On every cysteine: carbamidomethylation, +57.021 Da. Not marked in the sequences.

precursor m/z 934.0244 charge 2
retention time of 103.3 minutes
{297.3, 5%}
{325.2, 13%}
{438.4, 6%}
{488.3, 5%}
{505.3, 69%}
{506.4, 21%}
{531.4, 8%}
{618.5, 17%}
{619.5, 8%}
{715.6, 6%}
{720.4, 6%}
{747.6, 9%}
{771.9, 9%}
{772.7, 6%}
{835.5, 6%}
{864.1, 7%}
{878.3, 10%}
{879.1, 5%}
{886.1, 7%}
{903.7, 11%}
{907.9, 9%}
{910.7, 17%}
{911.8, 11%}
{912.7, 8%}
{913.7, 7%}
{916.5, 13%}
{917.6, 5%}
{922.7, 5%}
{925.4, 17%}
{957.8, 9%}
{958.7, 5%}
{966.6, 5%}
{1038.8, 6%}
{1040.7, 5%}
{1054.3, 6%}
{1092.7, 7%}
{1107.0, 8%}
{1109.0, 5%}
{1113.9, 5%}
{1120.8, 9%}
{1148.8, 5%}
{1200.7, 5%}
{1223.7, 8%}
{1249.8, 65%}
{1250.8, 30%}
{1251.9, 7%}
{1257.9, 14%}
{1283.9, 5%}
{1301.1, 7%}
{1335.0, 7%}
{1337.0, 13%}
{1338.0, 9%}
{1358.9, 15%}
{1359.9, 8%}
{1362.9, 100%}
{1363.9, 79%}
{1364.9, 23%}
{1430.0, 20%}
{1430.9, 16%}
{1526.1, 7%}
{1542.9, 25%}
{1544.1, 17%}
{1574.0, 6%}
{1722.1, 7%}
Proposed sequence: (+26.02)-NAIIATGSRPIEIPNFK
Probability: 0.85
Other contenders: another sequence or form (0.15)
Mods: an acetaldehyde adduct on the N-terminus; Theoretical neutral mass: 1866.0363 Da; Mass error: -1.1 ppm; Bonds covered: 12 of 16; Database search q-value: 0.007; Stretches of unproven order: A2-I3, P10-I11, P14-N15, F16-K17
Labelled peaks:
1362.9,b13
1363.9,b13+i
505.3,y4
1249.8,b12
1250.8,b12+i
1542.9,y14
506.4,y4+i
1430.0,y13
910.7,b9
618.5,y5
1544.1,y14+i
925.4,precursor-H2O²⁺
1430.9,y13+i
1358.9,y12
1257.9,y11
325.2,b3
911.8,b9+i
957.8,y8
1120.8,b11
747.6,y6
1359.9,y12+i
619.5,y5+i
864.1,y16²⁺
1092.7,a11
1335.0,a13
1526.1,y14-NH3
1574.0,b15
438.4,b4
715.6,y13²⁺
1113.9,y9
958.7,y8+i
488.3,y4-NH3
1200.7,y10
297.3,a3

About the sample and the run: Sampled organism(s): Staphylococcus aureus subsp. aureus str. Newman. Sample details: strain: Newman; material: cells; medium: chemically defined medium without methionine; treatment: methionine addition after methionine deprivation; dose: 10 mM methionine; time: 60 min after methionine addition; method: Orbitrap Elite, label-free. Protein digestion was performed with trypsin. How were the ions fragmented? By CID. Fragments were measured at unit resolution, so match them within 0.5 m/z.